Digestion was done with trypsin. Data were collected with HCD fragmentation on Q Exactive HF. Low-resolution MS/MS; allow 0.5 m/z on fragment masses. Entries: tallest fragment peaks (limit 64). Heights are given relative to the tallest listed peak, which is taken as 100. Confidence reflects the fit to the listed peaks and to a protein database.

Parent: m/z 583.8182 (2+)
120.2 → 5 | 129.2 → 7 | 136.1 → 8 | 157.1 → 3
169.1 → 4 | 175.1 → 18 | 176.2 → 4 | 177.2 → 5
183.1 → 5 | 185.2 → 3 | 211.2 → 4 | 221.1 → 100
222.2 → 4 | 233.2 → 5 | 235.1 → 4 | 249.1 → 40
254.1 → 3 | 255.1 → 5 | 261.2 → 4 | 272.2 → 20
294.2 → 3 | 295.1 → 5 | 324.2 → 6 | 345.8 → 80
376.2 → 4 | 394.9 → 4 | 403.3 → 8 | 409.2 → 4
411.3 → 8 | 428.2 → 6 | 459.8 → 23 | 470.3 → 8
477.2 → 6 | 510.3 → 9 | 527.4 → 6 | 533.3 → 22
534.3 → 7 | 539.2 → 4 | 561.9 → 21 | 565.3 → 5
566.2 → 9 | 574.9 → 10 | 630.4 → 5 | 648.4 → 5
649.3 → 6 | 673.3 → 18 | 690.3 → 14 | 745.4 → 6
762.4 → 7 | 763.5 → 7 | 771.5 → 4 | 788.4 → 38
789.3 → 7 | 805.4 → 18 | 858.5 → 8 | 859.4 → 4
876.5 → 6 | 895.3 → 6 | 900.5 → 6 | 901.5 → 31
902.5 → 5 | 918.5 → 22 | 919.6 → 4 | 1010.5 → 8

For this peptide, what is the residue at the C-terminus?
It is arginine (R).

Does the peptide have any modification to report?
None to report.

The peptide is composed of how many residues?
9 residues in total.

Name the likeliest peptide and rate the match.
1. TFLDYVRPR: 0.99

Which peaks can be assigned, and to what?
175.1 → y1
272.2 → y2
428.2 → y3
527.4 → y4
690.3 → y5
345.8 → y5^2
805.4 → y6
403.3 → y6^2
918.5 → y7
459.8 → y7^2
533.3 → y8^2
249.1 → b2
477.2 → b4
895.3 → b7
157.1 → y1-18
254.1 → y2-18
255.1 → y2-17
411.3 → y3-17
510.3 → y4-17
673.3 → y5-17
788.4 → y6-17
900.5 → y7-18
221.1 → a2
574.9 → precursor-18^2
120.2 → immonium F
136.1 → immonium Y
789.3 → y6-17+i
919.6 → y7+i

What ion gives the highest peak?
m/z 221.1, ion a2, the first 2 residues (TF), charge 1+, minus CO.

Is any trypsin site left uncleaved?
Zero missed sites.

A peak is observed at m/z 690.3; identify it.
The peak at m/z 690.3 belongs to y5, i.e. the last 5 residues (YVRPR), charge 1+.